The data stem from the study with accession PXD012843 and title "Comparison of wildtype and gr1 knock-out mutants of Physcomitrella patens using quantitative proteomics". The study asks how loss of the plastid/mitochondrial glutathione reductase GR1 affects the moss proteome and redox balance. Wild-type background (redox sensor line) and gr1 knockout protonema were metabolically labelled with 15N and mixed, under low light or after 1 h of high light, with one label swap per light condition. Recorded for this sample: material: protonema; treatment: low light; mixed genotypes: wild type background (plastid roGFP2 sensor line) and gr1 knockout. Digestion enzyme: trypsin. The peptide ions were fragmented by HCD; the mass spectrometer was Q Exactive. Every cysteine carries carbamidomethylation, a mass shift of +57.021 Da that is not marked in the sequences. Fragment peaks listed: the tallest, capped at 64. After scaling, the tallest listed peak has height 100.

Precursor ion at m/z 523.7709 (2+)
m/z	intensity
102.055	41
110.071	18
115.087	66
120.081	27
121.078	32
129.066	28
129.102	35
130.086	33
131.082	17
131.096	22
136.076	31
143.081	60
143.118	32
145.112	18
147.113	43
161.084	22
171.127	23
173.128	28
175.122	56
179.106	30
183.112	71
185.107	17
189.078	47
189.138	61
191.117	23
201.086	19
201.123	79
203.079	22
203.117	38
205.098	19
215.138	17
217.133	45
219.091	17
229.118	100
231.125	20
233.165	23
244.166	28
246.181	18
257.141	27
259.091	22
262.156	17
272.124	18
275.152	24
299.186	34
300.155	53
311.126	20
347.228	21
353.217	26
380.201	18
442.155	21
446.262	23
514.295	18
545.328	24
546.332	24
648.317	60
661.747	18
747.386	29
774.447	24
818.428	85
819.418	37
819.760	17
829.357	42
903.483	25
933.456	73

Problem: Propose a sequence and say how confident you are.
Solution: IDAVDADTVK (very strong, 99%)

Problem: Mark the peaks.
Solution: y1-H2O (129.102), y1-NH3 (130.086), y1 (147.113), a2 (201.123), b2 (229.118), y2 (246.181), b3 (300.155), y3 (347.228), y6 (648.317), y7 (747.386), y8 (818.428), y9 (933.456)

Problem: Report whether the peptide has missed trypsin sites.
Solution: None present.